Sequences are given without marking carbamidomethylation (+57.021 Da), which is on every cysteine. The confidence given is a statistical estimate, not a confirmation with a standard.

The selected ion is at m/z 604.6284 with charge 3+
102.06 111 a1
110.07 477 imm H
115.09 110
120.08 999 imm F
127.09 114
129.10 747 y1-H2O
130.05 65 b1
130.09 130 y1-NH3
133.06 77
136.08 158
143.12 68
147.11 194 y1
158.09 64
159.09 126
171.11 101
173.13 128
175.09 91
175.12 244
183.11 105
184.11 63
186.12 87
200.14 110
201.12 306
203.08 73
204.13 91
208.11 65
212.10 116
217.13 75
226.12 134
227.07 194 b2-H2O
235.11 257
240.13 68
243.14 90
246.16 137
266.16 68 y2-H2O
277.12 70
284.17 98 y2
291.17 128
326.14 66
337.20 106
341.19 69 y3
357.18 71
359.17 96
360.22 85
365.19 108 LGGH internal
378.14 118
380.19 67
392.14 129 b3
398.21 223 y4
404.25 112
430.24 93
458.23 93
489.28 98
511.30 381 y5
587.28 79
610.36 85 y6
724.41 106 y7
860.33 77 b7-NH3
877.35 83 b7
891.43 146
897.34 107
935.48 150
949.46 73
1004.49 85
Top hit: [+42.0106]-SDFENKNPNNVLGGHK (almost certain)
Modifications: acetylation on the N-terminus
Calculated mass: 1810.8598 Da
Share of listed intensity explained: 47%
Bonds covered: 10 of 15
From protein: Conidiation-specific protein 6 (con-6, P34762)
Protein positions: 2-17
Observed mass: 1810.863 Da

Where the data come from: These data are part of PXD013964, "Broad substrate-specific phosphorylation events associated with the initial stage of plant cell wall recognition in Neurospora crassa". The sample comes from Neurospora crassa. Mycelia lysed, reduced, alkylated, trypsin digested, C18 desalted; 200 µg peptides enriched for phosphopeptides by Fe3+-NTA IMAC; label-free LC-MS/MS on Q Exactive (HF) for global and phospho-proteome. Conditions of this sample: strain: FGSC 2489; genotype: wild type; medium: Vogel's salts, pre-grown on 2% sucrose; treatment: glucomannodextrins; dose: 2 mM; time: 2 minute. Digest: trypsin.